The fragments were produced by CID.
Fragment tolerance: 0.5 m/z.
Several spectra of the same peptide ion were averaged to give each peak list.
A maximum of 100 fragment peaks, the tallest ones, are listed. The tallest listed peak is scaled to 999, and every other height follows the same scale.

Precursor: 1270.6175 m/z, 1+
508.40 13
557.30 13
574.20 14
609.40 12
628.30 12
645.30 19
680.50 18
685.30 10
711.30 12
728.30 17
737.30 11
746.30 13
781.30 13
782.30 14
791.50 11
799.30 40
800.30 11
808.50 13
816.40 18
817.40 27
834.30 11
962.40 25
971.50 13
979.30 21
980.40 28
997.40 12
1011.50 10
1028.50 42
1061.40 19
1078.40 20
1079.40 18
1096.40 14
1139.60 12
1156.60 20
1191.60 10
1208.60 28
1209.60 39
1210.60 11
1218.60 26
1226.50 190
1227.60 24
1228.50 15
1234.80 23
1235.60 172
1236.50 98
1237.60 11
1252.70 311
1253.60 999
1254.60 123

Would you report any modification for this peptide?
None.

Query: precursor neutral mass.
1269.610 Da, which is the difference m/z − 1.00728 multiplied by 1.

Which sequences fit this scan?
1. NQGYQATAYVR	high, 99%

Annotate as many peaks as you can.
y9 1028.50 | y10 1156.60 | precursor-H2O 1252.70 | precursor-NH3 1253.60

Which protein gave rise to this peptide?
Vitellogenin-1 (VTG1, P87498), residues 1455 to 1465.

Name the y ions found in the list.
y9 and y10.

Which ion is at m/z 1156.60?
m/z 1156.60 is y10: the last 10 residues (QGYQATAYVR), charge 1+.